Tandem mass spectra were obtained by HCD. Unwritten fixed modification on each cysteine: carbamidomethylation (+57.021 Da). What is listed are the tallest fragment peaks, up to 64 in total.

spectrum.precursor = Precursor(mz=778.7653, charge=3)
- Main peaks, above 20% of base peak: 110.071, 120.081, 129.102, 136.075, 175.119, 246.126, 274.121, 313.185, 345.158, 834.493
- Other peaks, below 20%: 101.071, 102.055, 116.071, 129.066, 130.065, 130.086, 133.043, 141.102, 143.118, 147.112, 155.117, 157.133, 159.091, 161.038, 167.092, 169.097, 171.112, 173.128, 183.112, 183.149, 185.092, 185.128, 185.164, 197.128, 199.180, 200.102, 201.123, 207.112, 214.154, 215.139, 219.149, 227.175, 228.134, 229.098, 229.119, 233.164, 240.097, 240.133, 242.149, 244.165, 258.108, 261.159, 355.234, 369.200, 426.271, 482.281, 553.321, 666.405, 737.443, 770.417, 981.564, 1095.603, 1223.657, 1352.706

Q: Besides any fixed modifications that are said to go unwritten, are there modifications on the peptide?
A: Nope.

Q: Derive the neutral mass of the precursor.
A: Neutral mass: 2333.274 Da; formula: (m/z − 1.00728) × 3.

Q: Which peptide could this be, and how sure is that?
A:
1) CIALAQLLVEQNFPAIAIHRG | very high, 99%

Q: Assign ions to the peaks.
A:
| m/z | ion |
|---|---|
| 369.20 | y3+ +HRG |
| 482.28 | y4+ +I |
| 553.32 | y5+ +A |
| 666.41 | y6+ +I |
| 737.44 | y7+ +A |
| 834.49 | y8+ +P |
| 981.56 | y9+ +F |
| 1095.60 | y10+ +N |
| 1223.66 | y11+ +Q |
| 1352.71 | y12+ +E |
| 274.12 | b2+ +CI |
| 345.16 | b3+ +A |
| 770.42 | b7+ |
| 133.04 | a1+ |
| 246.13 | a2+ |
| 141.10 | internal PA-CO |
| 157.13 | internal IA-CO |
| 169.10 | internal PA |
| 185.13 | internal IA |
| 199.18 | internal LL-CO |
| 200.10 | internal AQ |
| 201.12 | internal VE-CO |
| 214.15 | internal QL-CO |
| 227.18 | internal LL |
| 229.12 | internal VE |
| 240.10 | internal EQ-H2O |
| 242.15 | internal QL |
| 258.11 | internal EQ |
| 313.19 | internal LAQ |
| 355.23 | internal QLL |
| 426.27 | internal LAQL |
| 101.07 | immonium Q |
| 102.06 | immonium E |
| 110.07 | immonium H |
| 120.08 | immonium F |

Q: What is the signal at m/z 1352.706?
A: The signal at m/z 1352.706 is annotated y12+: the last 12 residues (EQNFPAIAIHRG), charge 1+.

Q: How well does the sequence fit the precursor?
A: Referenced to the computed m/z of 778.7632, the error is +2.7 ppm.

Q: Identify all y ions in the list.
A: y3, y4, y5, y6, y7, y8, y9, y10, y11 and y12.